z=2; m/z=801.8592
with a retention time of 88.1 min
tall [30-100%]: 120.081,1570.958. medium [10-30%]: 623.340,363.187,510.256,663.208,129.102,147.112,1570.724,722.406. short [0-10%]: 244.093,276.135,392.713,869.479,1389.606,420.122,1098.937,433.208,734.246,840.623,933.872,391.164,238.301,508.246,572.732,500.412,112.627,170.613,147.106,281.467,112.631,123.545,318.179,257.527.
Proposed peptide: C[Pyro-carbamidomethyl]EFQDAFVLFSEK, 0.70
Measured neutral mass: 1601.704 Da
Labelled peaks:
m/z 120.081: imm. F
m/z 129.102: y1-H2O
m/z 147.112: y1
m/z 244.093: int QD
m/z 276.135: int FQ
m/z 318.179: int AFV
m/z 363.187: y3
m/z 391.164: int FQD
m/z 420.122: b3
m/z 433.208: int DAFV
m/z 510.256: y4
m/z 623.340: y5
m/z 663.208: b5
m/z 722.406: y6
m/z 734.246: b6
m/z 869.479: y7

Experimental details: Species of origin: Schistosoma mansoni. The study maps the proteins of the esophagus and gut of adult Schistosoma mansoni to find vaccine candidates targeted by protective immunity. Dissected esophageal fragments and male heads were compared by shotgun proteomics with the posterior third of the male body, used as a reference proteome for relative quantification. Conditions of this sample: material: esophageal fragment; time: adult, 45 days after mouse infection. Proteins were cut into peptides with trypsin.